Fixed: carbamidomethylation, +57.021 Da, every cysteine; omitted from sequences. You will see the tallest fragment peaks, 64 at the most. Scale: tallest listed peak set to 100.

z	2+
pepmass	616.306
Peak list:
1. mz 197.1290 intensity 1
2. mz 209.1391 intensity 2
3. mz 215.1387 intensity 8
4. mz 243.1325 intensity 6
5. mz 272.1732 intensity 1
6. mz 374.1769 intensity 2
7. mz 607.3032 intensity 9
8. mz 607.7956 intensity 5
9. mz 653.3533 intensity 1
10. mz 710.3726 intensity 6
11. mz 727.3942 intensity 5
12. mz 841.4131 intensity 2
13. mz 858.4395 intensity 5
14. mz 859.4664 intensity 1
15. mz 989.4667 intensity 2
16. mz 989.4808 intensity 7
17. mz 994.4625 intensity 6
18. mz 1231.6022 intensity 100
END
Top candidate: EIMMGGGAGRPR - fairly confident, 90%
Mods: none | Formula: C49H86N18O15S2 | Monoisotopic mass: 1230.5961 Da | Organism: Trichoplusia ni
Ion assignments:
215.14,a2+
243.13,b2+
272.17,y2+
374.18,b3+
607.30,prec-H2O++
607.80,prec-NH3++
653.35,y7-NH3+
710.37,y8-NH3+
727.39,y8+
841.41,y9-NH3+
858.44,y9+
989.48,y10+
1231.60,prec+

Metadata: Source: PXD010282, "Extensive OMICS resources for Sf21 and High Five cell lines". The study's record names Spodoptera frugiperda and Trichoplusia ni. Experimental condition: strain: High Five; material: cells; extract: tryptic peptides, high pH reversed-phase prefractionated; method: MaxQuant Andromeda peak list, HCD FTMS. Digestion of the proteins employed trypsin. These are deconvoluted peaks, so an ion of higher charge, the precursor included, can appear at its 1+ m/z.